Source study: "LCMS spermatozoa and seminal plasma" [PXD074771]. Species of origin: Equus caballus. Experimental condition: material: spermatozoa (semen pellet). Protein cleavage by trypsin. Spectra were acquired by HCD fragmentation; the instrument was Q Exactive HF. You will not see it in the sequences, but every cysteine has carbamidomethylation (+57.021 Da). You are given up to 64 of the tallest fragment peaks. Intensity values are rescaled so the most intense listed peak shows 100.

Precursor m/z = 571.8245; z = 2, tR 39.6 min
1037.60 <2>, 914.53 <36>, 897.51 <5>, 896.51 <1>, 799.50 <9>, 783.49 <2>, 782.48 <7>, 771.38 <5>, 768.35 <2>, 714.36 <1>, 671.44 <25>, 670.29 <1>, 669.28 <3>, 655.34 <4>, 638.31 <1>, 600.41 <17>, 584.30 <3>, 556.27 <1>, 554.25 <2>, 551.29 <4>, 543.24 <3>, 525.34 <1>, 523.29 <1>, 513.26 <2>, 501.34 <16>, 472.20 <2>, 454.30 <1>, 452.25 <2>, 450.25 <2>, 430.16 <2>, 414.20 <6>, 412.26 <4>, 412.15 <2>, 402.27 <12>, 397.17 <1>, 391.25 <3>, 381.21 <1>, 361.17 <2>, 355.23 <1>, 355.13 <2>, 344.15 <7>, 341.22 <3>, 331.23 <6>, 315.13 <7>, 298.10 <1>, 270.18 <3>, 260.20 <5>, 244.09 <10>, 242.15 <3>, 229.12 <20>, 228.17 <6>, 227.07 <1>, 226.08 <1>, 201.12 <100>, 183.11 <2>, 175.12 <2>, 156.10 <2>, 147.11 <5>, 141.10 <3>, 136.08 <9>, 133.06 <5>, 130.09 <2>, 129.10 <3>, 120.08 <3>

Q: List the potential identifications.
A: DIDQAVVAALK (high, 99%)

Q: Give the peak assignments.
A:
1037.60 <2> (?), 914.53 <36> (y9), 897.51 <5> (y9-NH3), 896.51 <1> (?), 799.50 <9> (y8), 783.49 <2> (?), 782.48 <7> (y8-NH3), 771.38 <5> (?), 768.35 <2> (?), 714.36 <1> (?), 671.44 <25> (y7), 670.29 <1> (?), 669.28 <3> (?), 655.34 <4> (?), 638.31 <1> (?), 600.41 <17> (y6), 584.30 <3> (?), 556.27 <1> (?), 554.25 <2> (?), 551.29 <4> (?), 543.24 <3> (b5), 525.34 <1> (?), 523.29 <1> (?), 513.26 <2> (?), 501.34 <16> (y5), 472.20 <2> (b4), 454.30 <1> (?), 452.25 <2> (?), 450.25 <2> (?), 430.16 <2> (?), 414.20 <6> (internal DQAV), 412.26 <4> (?), 412.15 <2> (?), 402.27 <12> (y4), 397.17 <1> (?), 391.25 <3> (?), 381.21 <1> (?), 361.17 <2> (?), 355.23 <1> (internal VAAL), 355.13 <2> (?), 344.15 <7> (b3), 341.22 <3> (internal AVVA), 331.23 <6> (y3), 315.13 <7> (internal DQA), 298.10 <1> (?), 270.18 <3> (internal AVV), 260.20 <5> (y2), 244.09 <10> (internal DQ), 242.15 <3> (internal VAA), 229.12 <20> (b2), 228.17 <6> (?), 227.07 <1> (?), 226.08 <1> (?), 201.12 <100> (a2), 183.11 <2> (?), 175.12 <2> (?), 156.10 <2> (?), 147.11 <5> (y1), 141.10 <3> (?), 136.08 <9> (?), 133.06 <5> (?), 130.09 <2> (y1-NH3), 129.10 <3> (y1-H2O), 120.08 <3> (?)

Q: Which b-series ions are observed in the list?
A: b2, b3, b4 and b5.

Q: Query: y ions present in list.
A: y1, y2, y3, y4, y5, y6, y7, y8 and y9.

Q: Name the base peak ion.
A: It is a2 at m/z 201.12: the first 2 residues (DI), charge 1+, minus CO.